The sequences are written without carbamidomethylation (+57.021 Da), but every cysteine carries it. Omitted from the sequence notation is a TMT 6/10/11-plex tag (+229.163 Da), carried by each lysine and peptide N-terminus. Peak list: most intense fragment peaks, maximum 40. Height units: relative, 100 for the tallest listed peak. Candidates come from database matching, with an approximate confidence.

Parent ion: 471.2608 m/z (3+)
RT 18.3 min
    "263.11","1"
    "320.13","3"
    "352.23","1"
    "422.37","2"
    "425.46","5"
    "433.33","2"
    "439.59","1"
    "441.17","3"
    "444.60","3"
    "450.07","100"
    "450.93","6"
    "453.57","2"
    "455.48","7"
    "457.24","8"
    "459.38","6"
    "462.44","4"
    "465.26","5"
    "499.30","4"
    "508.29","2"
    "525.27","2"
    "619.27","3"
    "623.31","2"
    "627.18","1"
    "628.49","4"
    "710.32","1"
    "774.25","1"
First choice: GPDGM[Oxidation]ALPRPR
Posterior probability: 90%
Mods: oxidation on M5
Molecular formula: C57[13C]4H103N18[15N]O17S
Protein match: Major vault protein (MVP, Q14764)
Position in protein: 613-623
Observed mass: 1410.761 Da
Residues whose order the peaks leave open: G1-D3, G4-A6, P8-P10
Ion assignments: 457.24 [y8^2]; 499.30 [b3]; 619.27 [b10^2]; 525.27 [y4]; 508.29 [y4-NH3]; 774.25 [b6]

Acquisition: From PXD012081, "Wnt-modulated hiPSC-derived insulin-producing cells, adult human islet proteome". Origin (species): Homo sapiens. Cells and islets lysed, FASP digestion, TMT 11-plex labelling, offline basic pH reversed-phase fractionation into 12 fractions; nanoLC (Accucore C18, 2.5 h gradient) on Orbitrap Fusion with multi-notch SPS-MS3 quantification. Conditions of this sample: run type: fraction series; material: hiPSC-derived pancreatic endocrine cells and adult pancreatic islets (mixed in TMT pool); extract: basic pH reversed-phase peptide fraction. Protease: trypsin. Instrument: Orbitrap Fusion, CID. The fragment scans are low resolution (about ±0.5 m/z).